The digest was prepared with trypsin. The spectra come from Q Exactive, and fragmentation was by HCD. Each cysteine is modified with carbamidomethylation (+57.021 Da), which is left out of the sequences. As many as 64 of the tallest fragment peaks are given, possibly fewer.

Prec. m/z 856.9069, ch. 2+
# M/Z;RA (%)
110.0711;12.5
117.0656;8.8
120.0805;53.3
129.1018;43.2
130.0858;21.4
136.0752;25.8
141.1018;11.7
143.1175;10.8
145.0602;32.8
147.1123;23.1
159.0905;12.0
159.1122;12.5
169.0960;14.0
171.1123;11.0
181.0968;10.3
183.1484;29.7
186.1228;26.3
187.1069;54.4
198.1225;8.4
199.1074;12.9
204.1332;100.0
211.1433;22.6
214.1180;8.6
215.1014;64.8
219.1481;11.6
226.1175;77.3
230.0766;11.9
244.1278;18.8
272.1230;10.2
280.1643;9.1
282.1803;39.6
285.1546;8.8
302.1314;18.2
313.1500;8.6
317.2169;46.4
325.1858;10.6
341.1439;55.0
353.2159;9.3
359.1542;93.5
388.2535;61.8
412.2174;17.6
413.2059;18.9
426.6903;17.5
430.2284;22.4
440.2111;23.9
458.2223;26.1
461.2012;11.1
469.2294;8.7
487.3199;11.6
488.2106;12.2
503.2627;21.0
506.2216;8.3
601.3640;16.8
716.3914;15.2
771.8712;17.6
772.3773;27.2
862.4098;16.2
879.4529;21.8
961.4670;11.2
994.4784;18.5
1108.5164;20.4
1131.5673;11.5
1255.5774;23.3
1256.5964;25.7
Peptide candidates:
1) GSVDVFNDYDNVALGK [0.99]
Modified residues: none | Molecular formula: C75H113N19O27 | Calculated monoisotopic mass: 1711.8053 Da | Error: -3.5 ppm | Intensity explained: 68% | Bond coverage: 14 of 15 | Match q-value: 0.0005 | Precursor neutral mass: 1711.799 Da | Residues the ladder does not order: G1-S2
Fragment ions:
117.0656	a2
120.0805	immonium F
129.1018	y1-H2O
130.0858	y1-NH3
136.0752	immonium Y
143.1175	int VA-CO
145.0602	b2
147.1123	y1
171.1123	int VA
186.1228	y2-H2O
187.1069	y2-NH3
204.1332	y2
214.1180	int NV
215.1014	int VD
226.1175	b3-H2O
230.0766	int ND
244.1278	b3
285.1546	int NVA
302.1314	int SVD
317.2169	y3
341.1439	b4-H2O
359.1542	b4
388.2535	y4
430.2284	a5
440.2111	b5-H2O
458.2223	b5
487.3199	y5
601.3640	y6
716.3914	y7
879.4529	y8
994.4784	y9
1108.5164	y10